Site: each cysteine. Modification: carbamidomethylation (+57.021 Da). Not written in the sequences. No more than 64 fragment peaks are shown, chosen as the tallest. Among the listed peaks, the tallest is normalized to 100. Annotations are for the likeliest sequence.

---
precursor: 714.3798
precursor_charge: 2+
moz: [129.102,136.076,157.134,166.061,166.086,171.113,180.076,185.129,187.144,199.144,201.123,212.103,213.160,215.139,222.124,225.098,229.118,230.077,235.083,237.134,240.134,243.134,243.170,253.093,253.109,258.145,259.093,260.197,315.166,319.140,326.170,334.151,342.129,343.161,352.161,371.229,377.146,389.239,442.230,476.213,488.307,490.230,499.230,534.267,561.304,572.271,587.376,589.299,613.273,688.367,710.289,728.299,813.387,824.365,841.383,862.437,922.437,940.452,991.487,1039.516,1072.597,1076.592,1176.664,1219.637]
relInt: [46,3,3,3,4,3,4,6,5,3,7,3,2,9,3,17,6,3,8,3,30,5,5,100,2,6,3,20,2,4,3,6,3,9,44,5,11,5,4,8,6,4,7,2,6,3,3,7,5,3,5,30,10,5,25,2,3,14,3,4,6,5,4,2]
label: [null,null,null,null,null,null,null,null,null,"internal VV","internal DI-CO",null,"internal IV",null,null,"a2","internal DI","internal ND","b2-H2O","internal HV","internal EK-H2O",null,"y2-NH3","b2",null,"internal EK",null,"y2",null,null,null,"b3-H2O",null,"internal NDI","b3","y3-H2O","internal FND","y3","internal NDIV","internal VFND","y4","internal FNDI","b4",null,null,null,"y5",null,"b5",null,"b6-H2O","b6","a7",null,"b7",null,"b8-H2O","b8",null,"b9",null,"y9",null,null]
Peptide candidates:
1) DHVFNDIVVEKL 0.99
Modified residues: none; Molecular formula: C65H102N16O20; Calculated monoisotopic mass: 1426.7456 Da; Precursor error: -0.4 ppm; Intensity explained: 73%; Protein match: Dolichyl-diphosphooligosaccharide--protein glycosyltransferase subunit 1 (ribo-1, Q9GZH4); Protein positions: 340-351; Taxon: Caenorhabditis elegans

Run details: Biological source: Caenorhabditis elegans. Conditions of this sample: strain: syp-4::ha(ie29); gfp::cosa-1(meIs8); genotype: HA-tagged SYP-4, GFP-tagged COSA-1; material: meiotic nuclei from germline; time: young adult (48 hours after L1); medium: peptone-enriched nematode growth medium with E. coli OP50; treatment: bait: anti-HA antibody (SYP-4::HA); extract: anti-HA immunoprecipitation, in-gel digestion. Proteins were cut into peptides with chymotrypsin.